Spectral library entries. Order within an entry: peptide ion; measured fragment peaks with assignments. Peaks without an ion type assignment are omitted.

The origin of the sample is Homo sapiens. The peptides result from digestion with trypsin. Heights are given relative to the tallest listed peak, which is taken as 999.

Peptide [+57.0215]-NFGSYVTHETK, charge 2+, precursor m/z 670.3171
230.149 49 y2-H2O+
291.143 362 a2+
319.138 85 b2+
359.133 160 b3-NH3+
359.190 45 y3-H2O+
376.158 37 b3+
377.204 103 y3+
445.181 66 b4-H2O+
446.168 78 b4-NH3+
514.261 346 y4+
615.310 337 y5+
661.800 239 precursor-NH3++
696.367 72 y6-H2O+
714.380 164 y6+
826.372 42 b7+
877.434 73 y7+
964.475 69 y8+
1004.475 72 y9-NH3+
1021.495 999 y9+
1168.556 66 y10+
ID confidence: high, 85%